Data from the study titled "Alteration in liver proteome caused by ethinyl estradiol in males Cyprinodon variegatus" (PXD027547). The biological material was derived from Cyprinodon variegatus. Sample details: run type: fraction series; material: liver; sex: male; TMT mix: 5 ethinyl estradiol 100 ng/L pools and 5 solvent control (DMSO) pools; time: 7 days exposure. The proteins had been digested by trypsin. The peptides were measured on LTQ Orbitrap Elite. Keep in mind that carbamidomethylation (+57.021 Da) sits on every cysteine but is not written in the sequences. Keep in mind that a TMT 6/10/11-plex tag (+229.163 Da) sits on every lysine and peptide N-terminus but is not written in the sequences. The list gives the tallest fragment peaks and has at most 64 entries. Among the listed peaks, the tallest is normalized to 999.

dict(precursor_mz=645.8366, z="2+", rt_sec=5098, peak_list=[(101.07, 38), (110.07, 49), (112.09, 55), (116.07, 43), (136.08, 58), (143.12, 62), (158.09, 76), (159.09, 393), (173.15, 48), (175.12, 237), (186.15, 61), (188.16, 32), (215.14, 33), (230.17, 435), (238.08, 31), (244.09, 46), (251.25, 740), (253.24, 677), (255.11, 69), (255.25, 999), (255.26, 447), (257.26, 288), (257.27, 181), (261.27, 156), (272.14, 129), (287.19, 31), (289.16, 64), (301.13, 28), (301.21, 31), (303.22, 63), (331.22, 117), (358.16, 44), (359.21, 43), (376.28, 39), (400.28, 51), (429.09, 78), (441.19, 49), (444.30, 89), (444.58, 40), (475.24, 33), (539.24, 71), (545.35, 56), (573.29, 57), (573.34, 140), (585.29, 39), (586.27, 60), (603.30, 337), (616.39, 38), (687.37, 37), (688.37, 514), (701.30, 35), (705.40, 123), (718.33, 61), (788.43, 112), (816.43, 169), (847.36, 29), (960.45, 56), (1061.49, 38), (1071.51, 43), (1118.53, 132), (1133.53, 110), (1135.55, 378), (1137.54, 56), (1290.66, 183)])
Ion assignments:
* 175.12 = y1 +R
* 289.16 = y2 +N
* 475.24 = y3 +W
* 603.30 = y4 +Q
* 718.33 = y5 +D
* 847.36 = y6 +E
* 960.45 = y7 +L
* 331.22 = b1 +T
* 444.30 = b2 +L
* 573.34 = b3 +E
* 688.37 = b4 +D
* 816.43 = b5 +Q
* 158.09 = y1-NH3
* 272.14 = y2-NH3
* 585.29 = y4-H2O
* 586.27 = y4-NH3
* 701.30 = y5-NH3
* 303.22 = a1
* 545.35 = a3
* 788.43 = a5
* 1290.66 = precursor
* 358.16 = int LED
* 101.07 = imm(Q)
* 112.09 = imm(R-NH3)
* 159.09 = imm(W)
* 230.17 = tag ion
Proposed peptide: TLEDQWNR - 99%
Elemental formula: C53[13C]4H88N15[15N]O18
Calculated monoisotopic mass: 1289.6567 Da
Explained intensity: 39%
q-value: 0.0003
Organism: Cyprinodon variegatus
Observed mass: 1289.659 Da